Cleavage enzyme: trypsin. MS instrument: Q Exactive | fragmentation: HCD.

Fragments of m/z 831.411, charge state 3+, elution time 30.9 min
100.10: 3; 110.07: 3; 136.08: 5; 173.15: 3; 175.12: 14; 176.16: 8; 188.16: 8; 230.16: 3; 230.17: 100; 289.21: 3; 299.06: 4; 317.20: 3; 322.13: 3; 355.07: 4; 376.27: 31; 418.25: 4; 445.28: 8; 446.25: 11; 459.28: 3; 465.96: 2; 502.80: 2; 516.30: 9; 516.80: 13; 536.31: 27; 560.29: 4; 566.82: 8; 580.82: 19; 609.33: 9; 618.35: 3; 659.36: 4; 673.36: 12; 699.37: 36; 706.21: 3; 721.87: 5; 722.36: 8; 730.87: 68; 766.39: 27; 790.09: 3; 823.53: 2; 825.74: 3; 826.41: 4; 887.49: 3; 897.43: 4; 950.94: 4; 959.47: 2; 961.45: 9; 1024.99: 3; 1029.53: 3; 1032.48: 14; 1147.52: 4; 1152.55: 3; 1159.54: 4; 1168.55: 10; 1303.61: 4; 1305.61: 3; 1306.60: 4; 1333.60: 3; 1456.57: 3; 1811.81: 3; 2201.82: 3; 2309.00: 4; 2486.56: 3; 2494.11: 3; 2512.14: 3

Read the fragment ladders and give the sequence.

Precursor m/z 831.411, charge 3+, neutral mass 2491.211 Da.

Here is the y series, read from the C-terminus and starting from water plus a proton (19.018):
y1 376.27: +357.25 = K(+229.16)
y2 536.31: +160.04 = C(+57.02)
y3 699.37: +163.06 = Y
y5 961.45: +262.08 = possibly D + F, or D + M(+15.99), or M + M
y6 1032.48: +71.03 = A
y7 1147.52: +115.04 = D
MH+ minus the last y ion: 1344.70 = an unassigned stretch

b ladder as read from the N-terminus, with a proton (1.007) as the base:
b1 317.20: +316.19 = S with the terminal +229.16
b2 446.25: +129.05 = E
b3 560.29: +114.04 = N

Between the cleavages of b 560.29 and y 1147.52, by the precursor mass: 785.42 = an unassigned stretch

So far the sequence reads (+229.16)-SEN[gap 785.42]DA[gap 262.08]YC(+57.02)K(+229.16), with masses in place of the unread parts.

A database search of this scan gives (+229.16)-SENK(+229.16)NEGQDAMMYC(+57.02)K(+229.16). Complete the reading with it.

- K(+229.16)NEGQ: calculated 785.423, observed 785.42
- MM: calculated 262.081, observed 262.08
Calculated mass 2491.211 Da; observed 2491.211 Da.

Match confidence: firm, 99%
Identified fragments: imm. Y 136.08; cleaved tag 230.17; a1 289.21; b1 317.20; y1 376.27; a2 418.25; b2 446.25; b4 2+ 459.28; b5 2+ 516.30; y2 536.31; b3 560.29; b6 2+ 580.82; b7 2+ 609.33; b8 2+ 673.36; y3 699.37; b9-H2O 2+ 721.87; b9-NH3 2+ 722.36; b9 2+ 730.87; b10 2+ 766.39; p-NH3 3+ 825.74; b12 2+ 897.43; y5 961.45; y6 1032.48; y7 1147.52